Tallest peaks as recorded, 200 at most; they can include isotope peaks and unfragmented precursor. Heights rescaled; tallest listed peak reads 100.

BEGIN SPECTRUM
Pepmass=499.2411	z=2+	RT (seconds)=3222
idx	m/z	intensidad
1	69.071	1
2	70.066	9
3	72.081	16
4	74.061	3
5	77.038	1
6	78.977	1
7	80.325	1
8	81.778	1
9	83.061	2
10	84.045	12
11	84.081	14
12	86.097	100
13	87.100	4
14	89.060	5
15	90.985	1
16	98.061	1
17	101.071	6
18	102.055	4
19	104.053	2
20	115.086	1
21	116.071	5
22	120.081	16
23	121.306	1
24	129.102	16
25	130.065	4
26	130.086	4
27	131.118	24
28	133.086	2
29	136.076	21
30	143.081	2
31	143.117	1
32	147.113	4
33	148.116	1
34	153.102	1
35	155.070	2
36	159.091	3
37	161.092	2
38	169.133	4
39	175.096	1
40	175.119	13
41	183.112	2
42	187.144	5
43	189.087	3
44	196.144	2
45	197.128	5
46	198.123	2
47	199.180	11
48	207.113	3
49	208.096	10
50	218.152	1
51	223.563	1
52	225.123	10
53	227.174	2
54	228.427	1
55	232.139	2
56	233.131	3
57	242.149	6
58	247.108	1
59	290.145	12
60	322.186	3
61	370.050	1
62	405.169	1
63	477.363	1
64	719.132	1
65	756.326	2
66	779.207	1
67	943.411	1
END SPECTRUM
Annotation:
mz,ion
84.045,immonium Q-NH3
86.097,immonium L/I
87.100,immonium L/I M+1
101.071,immonium Q
120.081,immonium F
175.119,y1
225.123,b2-NH3
242.149,b2
290.145,y2
405.169,y3
756.326,y6
Shortlist:
  LQGFFDDR (0.90)
Modified residues: none
Elemental formula: C45H64N12O14
Calculated mass: 996.4665 Da
Error: +1.2 ppm
Explained intensity: 44%
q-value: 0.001
Protein: DUF1027 domain-containing protein (BG04_1972, A0A0B6A8M9)
Position in protein: 49-56
Precursor neutral mass: 996.468 Da
Stretches of unproven order: L1-Q2, G3-F5

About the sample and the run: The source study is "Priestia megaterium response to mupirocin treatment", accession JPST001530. Sample origin: Priestia megaterium NBRC 15308 = ATCC 14581. Experimental condition: strain: NBRC 15308 (ATCC 14581). The peptides come from proteins digested with trypsin. The experiment used Q Exactive as its mass spectrometer.